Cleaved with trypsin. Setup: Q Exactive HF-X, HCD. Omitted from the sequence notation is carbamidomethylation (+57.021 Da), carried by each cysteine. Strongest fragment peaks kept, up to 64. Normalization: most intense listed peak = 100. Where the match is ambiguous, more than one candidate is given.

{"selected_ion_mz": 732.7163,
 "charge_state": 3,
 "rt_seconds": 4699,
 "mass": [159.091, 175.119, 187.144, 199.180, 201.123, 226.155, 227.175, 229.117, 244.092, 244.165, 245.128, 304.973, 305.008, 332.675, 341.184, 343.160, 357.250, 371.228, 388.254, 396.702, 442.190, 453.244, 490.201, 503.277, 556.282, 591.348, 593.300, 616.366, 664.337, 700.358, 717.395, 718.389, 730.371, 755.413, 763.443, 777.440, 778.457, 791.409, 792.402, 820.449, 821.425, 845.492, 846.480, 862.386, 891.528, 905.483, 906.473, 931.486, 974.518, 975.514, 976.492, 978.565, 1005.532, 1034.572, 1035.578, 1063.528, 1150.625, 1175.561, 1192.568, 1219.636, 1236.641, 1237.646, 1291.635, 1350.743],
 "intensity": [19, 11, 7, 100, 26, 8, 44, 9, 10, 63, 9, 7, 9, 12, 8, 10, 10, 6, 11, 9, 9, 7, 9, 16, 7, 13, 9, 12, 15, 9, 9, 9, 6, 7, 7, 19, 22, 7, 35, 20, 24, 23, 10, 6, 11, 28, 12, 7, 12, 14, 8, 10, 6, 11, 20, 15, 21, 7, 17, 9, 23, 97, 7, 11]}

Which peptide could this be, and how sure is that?
LHDINAQLVEDQGFLDQLK
Probability: 0.99

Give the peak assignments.
b6²⁺ 332.675 | internal-DIN 343.160 | y3-NH3 371.228 | y3 388.254 | b7²⁺ 396.702 | b8²⁺ 453.244 | y4 503.277 | b5 593.300 | y5 616.366 | b6 664.337 | y6 763.443 | b7 792.402 | y7 820.449 | b8 905.483 | y8-NH3 931.486 | y9 1063.528 | y10-NH3 1175.561 | y10 1192.568 | y11 1291.635

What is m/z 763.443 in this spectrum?
Ion y6 is the peak at m/z 763.443: the last 6 residues (FLDQLK), charge 1+.

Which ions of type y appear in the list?
y3, y4, y5, y6, y7, y9, y10 and y11.

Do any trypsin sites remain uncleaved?
Missed sites: 0.